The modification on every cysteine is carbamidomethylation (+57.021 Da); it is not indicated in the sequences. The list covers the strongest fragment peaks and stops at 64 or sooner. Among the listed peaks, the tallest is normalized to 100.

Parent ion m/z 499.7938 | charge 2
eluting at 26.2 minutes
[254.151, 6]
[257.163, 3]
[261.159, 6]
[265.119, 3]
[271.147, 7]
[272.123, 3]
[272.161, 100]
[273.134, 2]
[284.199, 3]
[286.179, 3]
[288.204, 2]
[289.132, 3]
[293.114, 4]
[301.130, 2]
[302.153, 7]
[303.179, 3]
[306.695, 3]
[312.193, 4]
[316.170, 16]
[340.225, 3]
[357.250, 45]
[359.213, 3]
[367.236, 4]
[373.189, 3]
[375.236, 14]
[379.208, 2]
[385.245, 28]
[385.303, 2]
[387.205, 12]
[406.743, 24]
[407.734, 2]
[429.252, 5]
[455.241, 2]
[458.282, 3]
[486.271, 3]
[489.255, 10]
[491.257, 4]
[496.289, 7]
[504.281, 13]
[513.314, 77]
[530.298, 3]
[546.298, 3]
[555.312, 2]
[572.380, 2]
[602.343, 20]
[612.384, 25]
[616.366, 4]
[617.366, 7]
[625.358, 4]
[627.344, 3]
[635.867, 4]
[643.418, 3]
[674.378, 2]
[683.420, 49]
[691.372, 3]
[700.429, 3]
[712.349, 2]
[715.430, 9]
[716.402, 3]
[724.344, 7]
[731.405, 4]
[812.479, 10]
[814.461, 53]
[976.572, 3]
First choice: ALMAVPQLR, 99%
Calculated mass: 997.5743 Da
Precursor mass error: -1.2 ppm
Matched intensity: 39%
Backbone bonds with an ion: 5 of 8
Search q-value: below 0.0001
Protein's organism: Myxococcus xanthus
Neutral mass: 997.573 Da
Order taken from the database: A1-L2, P6-Q7, L8-R9
Fragment annotation: 257.16: y4++ | 288.20: y2 | 302.15: internal MAV | 306.70: y5++ | 316.17: b3 | 359.21: a4 | 387.21: b4 | 407.73: y7++ | 458.28: a5 | 486.27: b5 | 496.29: y4-NH3 | 513.31: y4 | 612.38: y5 | 683.42: y6 | 814.46: y7

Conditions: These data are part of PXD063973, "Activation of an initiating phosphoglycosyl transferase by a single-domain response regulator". The biological source of the sample is Myxococcus xanthus DK 1622. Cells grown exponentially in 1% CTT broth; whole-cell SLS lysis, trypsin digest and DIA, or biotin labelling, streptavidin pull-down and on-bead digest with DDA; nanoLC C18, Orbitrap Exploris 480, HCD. Conditions of this sample: strain: DK1622 background; material: cells. The protease used was trypsin. How were the spectra acquired? On Orbitrap Exploris 480, using HCD.